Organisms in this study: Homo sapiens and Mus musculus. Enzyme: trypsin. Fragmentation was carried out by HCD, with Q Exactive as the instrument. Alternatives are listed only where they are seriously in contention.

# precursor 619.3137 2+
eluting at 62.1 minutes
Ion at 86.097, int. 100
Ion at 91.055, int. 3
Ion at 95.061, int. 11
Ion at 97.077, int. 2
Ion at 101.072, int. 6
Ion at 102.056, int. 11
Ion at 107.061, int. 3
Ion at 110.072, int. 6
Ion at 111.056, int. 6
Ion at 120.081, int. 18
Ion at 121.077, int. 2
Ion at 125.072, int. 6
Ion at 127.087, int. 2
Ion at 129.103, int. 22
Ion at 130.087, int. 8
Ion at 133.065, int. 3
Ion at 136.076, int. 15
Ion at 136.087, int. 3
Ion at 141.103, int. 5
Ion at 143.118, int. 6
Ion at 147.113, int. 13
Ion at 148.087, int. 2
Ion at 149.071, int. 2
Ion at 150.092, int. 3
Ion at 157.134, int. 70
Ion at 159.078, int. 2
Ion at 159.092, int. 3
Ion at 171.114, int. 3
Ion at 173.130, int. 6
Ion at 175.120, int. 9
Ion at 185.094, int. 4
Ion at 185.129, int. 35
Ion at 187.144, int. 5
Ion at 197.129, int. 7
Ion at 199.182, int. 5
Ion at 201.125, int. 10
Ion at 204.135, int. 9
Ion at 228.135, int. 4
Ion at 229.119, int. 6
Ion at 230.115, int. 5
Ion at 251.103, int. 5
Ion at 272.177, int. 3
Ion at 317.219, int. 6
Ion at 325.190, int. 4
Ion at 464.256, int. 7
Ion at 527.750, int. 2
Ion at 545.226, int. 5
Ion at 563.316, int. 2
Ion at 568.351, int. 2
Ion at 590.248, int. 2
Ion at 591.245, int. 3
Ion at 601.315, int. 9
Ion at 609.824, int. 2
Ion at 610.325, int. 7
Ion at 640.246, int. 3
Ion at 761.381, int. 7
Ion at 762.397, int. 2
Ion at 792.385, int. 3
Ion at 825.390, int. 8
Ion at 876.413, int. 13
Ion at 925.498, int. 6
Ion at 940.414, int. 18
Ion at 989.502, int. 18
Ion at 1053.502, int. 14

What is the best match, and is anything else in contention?
AILDDM[+15.9949]VM[+15.9949]LGK
Confidence in the match: 0.99
Other possibilities: none close

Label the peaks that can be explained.
86.097 → imm. L/I
129.103 → y1-H2O
130.087 → y1-NH3
143.118 → int. LG-CO
147.113 → y1
157.134 → a2
171.114 → int. LG
185.129 → b2
201.125 → int. LD-CO
204.135 → y2
229.119 → int. LD
317.219 → y3
464.256 → y4
825.390 → y7
876.413 → y8-CH4SO
940.414 → y8
989.502 → y9-CH4SO
1053.502 → y9